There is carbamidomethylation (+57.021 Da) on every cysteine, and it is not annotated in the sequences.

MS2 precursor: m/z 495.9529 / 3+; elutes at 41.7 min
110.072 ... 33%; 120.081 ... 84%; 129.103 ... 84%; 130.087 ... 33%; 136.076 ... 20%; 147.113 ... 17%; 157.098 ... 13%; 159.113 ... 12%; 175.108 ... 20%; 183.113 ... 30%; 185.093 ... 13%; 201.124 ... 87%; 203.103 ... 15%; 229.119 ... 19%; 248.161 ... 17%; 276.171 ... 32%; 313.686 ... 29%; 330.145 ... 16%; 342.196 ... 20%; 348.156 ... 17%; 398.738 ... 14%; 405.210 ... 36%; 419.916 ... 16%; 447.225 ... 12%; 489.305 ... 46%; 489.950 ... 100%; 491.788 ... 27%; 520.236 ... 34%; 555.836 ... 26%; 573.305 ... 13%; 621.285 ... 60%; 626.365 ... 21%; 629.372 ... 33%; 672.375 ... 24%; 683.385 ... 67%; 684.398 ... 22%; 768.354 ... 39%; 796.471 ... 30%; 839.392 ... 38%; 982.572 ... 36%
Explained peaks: y(1) +K 147.113, y(2) +T 248.161, y(4) +LQ 489.305, y(5) +H 626.365, y(5)++ 313.686, y(6) +G 683.385, y(6)++ 342.196, y(7) +I 796.471, y(7)++ 398.738, y(9) +SV 982.572, y(9)++ 491.788, y(10)++ +K 555.836, y(1)-H2O 129.103, y(1)-NH3 130.087, b(5)-H2O 573.305, b(6)-H2O 672.375, prec-H2O+++ 489.950, immonium H 110.072, immonium F 120.081
Interpretation: DFIKSVIGHLQTK 85%; alternatively DIFKSVIGHLQTK 10%
Formula: C68H112N18O19
Calculated mass: 1484.8351 Da
Explained intensity: 55%
Source protein: Isocitrate dehydrogenase [NAD] subunit beta, mitochondrial (IDH3B, O43837)
Species: Homo sapiens
Measured neutral mass: 1484.837 Da

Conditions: Source organism: Homo sapiens. The peptide ions were fragmented by HCD.